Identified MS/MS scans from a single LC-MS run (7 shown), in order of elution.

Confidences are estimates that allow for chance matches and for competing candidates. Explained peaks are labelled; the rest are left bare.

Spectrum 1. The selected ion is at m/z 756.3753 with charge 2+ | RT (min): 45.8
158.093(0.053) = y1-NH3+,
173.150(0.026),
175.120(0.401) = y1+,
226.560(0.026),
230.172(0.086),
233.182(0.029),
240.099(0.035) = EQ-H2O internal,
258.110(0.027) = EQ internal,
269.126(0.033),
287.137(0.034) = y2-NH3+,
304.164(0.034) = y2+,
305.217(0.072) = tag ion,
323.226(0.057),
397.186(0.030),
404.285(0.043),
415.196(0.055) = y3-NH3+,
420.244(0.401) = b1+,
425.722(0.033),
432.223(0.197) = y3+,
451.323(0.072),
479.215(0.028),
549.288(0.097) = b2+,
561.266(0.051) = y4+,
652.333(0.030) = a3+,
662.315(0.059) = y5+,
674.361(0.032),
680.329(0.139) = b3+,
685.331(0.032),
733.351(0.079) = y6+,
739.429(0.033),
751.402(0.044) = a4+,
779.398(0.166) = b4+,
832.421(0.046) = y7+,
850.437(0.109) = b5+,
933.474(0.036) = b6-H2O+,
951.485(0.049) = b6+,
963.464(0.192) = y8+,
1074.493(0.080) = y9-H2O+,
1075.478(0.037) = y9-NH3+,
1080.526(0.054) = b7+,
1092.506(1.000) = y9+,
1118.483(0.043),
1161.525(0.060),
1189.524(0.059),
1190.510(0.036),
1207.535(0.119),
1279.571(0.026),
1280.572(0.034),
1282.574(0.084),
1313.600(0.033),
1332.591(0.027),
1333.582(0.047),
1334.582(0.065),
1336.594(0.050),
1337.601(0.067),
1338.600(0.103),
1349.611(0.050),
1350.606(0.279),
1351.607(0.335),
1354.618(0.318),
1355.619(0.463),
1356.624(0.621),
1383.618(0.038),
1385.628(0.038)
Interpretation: (+304.21)-DEMVATEQER, 99%
PTMs: a TMTpro tag on the N-terminus; Chemical formula: C55[13C]7H103N15[15N]2O24S

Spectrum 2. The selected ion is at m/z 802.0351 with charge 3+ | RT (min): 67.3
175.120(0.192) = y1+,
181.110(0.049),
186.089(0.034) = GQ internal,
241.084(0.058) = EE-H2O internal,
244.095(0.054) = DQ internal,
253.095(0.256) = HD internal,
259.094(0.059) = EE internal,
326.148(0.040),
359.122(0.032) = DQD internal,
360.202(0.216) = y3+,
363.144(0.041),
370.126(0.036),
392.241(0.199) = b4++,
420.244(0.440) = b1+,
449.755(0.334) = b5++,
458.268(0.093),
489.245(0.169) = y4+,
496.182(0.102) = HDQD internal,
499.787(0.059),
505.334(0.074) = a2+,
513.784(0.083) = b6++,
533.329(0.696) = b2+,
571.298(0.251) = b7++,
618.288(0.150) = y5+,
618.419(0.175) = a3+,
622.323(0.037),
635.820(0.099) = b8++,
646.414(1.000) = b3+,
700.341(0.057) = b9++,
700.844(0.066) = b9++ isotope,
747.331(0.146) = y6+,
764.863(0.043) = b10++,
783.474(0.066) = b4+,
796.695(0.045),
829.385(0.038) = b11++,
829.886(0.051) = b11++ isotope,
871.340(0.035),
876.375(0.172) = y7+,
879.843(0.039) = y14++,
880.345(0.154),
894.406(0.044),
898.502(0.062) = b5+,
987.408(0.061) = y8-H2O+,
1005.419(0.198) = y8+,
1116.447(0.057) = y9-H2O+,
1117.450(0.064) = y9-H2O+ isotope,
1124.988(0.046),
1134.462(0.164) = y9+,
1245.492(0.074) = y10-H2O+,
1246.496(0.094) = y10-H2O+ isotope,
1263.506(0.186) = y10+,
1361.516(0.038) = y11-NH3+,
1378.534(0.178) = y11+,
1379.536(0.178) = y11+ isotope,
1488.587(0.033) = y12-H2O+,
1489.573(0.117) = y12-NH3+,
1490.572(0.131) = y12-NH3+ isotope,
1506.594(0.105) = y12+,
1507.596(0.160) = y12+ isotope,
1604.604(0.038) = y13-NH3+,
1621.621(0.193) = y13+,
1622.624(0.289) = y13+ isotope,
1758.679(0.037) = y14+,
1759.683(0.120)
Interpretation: (+304.21)-DLIHDQDEEEEEEEGQR, 99%
PTMs: a TMTpro tag on the N-terminus; Chemical formula: C91[13C]7H151N25[15N]2O43

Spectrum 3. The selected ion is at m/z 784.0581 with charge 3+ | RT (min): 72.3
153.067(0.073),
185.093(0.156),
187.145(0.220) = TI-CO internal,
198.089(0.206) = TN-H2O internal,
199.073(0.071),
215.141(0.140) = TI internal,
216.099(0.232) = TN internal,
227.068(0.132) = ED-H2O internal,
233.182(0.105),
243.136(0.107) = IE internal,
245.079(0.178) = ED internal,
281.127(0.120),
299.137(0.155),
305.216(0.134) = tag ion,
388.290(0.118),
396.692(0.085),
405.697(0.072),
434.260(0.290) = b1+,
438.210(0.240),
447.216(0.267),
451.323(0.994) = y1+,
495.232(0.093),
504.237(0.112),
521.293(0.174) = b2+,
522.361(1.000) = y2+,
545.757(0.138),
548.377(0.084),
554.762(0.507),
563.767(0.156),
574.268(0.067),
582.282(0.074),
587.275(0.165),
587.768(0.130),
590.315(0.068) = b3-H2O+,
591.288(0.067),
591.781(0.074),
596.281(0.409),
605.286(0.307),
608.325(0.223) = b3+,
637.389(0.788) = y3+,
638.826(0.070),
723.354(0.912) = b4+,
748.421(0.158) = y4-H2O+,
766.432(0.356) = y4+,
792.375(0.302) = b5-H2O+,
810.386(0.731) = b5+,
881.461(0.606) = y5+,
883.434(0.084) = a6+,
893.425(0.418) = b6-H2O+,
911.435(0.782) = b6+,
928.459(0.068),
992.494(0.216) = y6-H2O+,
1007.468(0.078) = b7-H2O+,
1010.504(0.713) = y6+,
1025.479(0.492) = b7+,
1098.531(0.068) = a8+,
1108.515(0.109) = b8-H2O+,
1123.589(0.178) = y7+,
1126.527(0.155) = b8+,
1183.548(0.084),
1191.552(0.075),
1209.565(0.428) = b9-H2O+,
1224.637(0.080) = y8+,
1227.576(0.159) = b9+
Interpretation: (+304.21)-ESSDSTNTTIEDEDAK(+304.21), 99%
PTMs: a TMTpro tag on the N-terminus and a TMTpro tag on K16; Chemical formula: C83[13C]14H158N20[15N]4O42

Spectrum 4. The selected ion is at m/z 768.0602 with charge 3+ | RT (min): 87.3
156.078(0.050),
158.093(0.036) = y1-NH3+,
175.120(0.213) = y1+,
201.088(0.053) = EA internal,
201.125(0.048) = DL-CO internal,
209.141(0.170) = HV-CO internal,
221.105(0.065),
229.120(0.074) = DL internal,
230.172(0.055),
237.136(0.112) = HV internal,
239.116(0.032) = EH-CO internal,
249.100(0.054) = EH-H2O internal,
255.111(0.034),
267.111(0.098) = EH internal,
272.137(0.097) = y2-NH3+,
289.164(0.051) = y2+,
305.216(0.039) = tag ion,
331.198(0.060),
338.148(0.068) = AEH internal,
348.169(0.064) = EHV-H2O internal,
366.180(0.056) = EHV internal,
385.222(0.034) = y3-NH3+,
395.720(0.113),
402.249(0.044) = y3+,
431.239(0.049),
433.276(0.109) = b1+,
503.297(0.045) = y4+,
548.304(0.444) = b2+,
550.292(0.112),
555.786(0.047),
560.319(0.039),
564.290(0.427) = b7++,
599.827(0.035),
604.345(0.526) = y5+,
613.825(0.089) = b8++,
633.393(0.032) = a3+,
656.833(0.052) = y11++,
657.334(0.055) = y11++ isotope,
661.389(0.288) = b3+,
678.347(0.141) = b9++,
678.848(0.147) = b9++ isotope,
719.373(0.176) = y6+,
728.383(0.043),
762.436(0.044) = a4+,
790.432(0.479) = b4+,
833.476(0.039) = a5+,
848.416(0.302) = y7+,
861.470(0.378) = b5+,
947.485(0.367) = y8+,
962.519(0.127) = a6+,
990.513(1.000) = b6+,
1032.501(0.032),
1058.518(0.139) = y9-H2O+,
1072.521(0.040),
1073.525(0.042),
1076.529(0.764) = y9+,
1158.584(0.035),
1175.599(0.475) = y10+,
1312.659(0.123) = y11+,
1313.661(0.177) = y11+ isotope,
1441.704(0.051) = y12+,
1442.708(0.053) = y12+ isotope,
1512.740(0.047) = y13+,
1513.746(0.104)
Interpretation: (+304.21)-QDLEAEHVEVEDTTLNR, 99%
PTMs: a TMTpro tag on the N-terminus; Chemical formula: C90[13C]7H157N25[15N]2O37

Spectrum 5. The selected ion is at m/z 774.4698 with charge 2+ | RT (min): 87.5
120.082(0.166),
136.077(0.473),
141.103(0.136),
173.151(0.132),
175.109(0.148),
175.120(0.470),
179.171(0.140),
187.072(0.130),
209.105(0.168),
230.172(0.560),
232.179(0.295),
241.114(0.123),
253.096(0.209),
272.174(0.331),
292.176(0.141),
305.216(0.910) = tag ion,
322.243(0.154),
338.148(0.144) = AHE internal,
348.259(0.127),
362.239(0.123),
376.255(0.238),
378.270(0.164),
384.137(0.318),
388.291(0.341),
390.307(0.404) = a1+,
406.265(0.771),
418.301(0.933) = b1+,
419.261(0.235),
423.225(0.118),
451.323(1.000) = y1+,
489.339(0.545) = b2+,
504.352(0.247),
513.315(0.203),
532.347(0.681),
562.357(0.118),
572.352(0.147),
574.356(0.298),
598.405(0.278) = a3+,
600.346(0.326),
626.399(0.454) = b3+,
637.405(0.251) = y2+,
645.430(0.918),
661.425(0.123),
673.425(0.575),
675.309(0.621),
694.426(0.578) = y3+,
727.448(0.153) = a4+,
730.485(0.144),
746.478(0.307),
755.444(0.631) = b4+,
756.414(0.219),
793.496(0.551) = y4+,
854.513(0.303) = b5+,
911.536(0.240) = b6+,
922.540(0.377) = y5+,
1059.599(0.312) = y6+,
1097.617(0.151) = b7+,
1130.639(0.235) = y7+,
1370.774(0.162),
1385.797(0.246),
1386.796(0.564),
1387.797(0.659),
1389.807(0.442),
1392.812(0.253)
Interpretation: (+304.21)-LAHEVGWK(+304.21), 99%
PTMs: a TMTpro tag on the N-terminus and a TMTpro tag on K8; Chemical formula: C60[13C]14H116N14[15N]4O17

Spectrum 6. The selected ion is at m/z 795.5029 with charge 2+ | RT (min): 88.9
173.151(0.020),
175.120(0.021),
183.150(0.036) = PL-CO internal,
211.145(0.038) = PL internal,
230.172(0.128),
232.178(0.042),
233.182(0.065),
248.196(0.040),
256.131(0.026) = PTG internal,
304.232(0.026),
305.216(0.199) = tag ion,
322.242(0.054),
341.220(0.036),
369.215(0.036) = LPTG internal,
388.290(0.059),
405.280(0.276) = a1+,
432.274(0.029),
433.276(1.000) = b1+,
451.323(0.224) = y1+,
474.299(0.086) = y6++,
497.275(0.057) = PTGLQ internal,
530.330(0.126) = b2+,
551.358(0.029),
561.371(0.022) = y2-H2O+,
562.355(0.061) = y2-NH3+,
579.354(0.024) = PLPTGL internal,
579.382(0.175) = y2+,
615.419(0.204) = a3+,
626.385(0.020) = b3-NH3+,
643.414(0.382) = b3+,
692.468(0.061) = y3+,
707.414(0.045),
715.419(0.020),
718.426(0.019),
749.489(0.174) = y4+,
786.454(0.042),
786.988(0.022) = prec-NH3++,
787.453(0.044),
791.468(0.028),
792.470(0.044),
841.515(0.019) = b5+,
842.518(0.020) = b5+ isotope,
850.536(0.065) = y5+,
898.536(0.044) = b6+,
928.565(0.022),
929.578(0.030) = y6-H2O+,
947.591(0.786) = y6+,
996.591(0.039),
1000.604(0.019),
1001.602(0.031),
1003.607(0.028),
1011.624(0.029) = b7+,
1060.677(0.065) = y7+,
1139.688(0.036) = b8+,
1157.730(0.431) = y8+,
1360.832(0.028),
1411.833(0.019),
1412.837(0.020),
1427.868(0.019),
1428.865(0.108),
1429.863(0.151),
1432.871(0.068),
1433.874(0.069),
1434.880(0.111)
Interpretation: (+304.21)-QPLPTGLQK(+304.21), 99%
PTMs: a TMTpro tag on the N-terminus and a TMTpro tag on K9; Chemical formula: C60[13C]14H126N14[15N]4O19

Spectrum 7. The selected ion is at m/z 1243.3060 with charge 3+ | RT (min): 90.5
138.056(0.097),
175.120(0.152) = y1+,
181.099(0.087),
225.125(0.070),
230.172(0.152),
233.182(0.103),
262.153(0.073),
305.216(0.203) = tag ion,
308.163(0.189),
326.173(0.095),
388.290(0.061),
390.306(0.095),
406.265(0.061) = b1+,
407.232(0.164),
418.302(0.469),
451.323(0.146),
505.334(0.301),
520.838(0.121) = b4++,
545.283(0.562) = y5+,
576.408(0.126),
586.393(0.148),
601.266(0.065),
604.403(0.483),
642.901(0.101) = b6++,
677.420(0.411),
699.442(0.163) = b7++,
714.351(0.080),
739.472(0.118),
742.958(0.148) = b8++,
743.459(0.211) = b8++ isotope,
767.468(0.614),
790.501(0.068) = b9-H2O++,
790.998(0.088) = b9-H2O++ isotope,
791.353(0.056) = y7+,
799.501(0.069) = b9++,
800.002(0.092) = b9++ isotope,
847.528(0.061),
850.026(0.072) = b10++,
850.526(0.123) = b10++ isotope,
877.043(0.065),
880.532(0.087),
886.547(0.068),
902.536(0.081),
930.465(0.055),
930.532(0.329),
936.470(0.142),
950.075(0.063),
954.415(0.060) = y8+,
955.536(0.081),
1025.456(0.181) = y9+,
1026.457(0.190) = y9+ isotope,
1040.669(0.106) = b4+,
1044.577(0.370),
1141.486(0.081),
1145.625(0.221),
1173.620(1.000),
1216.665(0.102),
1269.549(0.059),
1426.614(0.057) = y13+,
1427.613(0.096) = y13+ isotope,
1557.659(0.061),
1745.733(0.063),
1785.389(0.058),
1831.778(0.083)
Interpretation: (+304.21)-TTTK(+304.21)PFISITAQSSTESAQDAYMDGQGQR, 90%
PTMs: a TMTpro tag on the N-terminus and a TMTpro tag on K4; Chemical formula: C146[13C]14H257N39[15N]4O56S

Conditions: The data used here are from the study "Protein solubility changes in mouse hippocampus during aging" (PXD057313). Derived from Mus musculus. Recorded for this sample: run type: fraction series; material: hippocampus; fraction: 8. The sample was digested using trypsin. Instrument: Orbitrap Exploris 480, HCD.